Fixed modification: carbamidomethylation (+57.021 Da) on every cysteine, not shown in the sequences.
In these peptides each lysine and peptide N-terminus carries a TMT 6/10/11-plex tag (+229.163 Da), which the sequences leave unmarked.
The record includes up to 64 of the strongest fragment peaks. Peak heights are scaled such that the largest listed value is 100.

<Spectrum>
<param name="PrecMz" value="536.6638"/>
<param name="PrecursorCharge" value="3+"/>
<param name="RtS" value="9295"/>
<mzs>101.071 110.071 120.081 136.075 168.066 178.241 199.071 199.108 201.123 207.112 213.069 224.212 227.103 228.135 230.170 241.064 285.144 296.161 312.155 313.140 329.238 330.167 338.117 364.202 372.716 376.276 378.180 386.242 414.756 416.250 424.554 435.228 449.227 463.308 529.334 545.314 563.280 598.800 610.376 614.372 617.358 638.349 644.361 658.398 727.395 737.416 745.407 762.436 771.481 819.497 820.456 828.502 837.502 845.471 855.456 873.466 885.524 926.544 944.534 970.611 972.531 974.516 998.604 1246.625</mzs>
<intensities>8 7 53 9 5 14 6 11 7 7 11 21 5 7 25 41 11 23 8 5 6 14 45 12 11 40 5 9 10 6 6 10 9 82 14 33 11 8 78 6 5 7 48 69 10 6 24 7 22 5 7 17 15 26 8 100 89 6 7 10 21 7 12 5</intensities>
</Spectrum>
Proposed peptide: VTDLLGGLFSK (firm)
Modified residues: only the fixed ones
Elemental formula: C69[13C]8H128N14[15N]2O20
Monoisotopic mass: 1606.9700 Da
Precursor error: -0.3 ppm
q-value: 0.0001
From protein: Mitochondrial import inner membrane translocase subunit TIM44 (TIMM44, A0ABI8AM27)
Protein positions: 320-330
Organism: Felis catus
Interpreted peaks: 885.524 b7, 463.308 y2, 610.376 y3, 658.398 b4, 120.081 F immonium, 376.276 y1, 545.314 b3, 230.170 cleaved tag, 771.481 b5, 828.502 b6, 837.502 y6, 330.167 TDL internal, 998.604 b8, 970.611 a8, 312.155 TDL-H2O internal, 228.135 LGG internal, 329.238 b1, 819.497 y6-H2O

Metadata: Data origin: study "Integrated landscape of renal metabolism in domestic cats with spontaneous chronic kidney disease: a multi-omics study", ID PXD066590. The sample was sourced from Felis catus. Conditions of this sample: material: kidney medulla. The peptides come from proteins digested with trypsin. Which instrument? Orbitrap Fusion Lumos.